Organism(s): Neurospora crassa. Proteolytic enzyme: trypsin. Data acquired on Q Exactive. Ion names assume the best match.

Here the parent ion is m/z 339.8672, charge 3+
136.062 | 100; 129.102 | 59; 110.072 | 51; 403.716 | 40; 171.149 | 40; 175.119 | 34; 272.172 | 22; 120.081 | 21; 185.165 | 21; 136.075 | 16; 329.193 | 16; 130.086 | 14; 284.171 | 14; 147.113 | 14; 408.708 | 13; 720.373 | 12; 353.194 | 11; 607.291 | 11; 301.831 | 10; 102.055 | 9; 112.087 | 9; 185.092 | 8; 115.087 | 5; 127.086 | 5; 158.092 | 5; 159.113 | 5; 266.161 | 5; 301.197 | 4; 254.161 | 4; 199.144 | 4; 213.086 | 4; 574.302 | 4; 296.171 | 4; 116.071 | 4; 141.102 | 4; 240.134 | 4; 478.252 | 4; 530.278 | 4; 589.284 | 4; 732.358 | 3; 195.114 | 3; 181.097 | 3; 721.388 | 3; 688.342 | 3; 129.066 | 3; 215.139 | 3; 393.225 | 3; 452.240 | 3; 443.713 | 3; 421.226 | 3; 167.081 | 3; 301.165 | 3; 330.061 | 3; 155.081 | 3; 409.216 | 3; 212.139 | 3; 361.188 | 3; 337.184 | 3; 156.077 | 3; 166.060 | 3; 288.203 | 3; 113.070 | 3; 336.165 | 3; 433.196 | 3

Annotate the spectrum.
[(147.113, "y1+"), (284.171, "y2+"), (421.226, "y3+"), (478.252, "y4+"), (607.291, "y5+"), (720.373, "y6+"), (199.144, "b2+"), (129.102, "y1-H2O+"), (130.086, "y1-NH3+"), (266.161, "y2-H2O+"), (589.284, "y5-H2O+"), (171.149, "a2+"), (102.055, "imm. E"), (110.072, "imm. H")]

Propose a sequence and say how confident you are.
* VVVIEGHHK (0.99)

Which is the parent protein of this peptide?
Large ribosomal subunit protein uL24m (mrpl40, Q7RXU7), residues 122 to 130.

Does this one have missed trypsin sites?
No missed sites.